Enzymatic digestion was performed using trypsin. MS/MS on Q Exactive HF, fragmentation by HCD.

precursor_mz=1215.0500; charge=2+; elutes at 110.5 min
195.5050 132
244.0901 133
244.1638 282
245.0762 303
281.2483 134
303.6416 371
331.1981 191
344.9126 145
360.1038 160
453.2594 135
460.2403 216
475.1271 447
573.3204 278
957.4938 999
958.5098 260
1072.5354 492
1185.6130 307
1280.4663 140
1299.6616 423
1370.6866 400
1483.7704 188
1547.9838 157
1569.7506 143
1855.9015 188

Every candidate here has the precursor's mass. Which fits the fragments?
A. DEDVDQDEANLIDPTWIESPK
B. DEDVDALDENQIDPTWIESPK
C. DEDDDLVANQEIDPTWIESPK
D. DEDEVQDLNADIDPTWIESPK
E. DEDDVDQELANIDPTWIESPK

E = DEDDVDQELANIDPTWIESPK.

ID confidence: 0.99
Annotated peaks: 957.49 is y(8); 1072.54 is y(9); 475.13 is b(4); 1299.66 is y(11); 1370.69 is y(12); 1185.61 is y(10); 245.08 is b(2); 244.16 is y(2); 573.32 is y(5); 460.24 is y(4); 331.20 is y(3); 1855.90 is y(16); 1483.77 is y(13); 360.10 is b(3); 244.09 is internal-DQ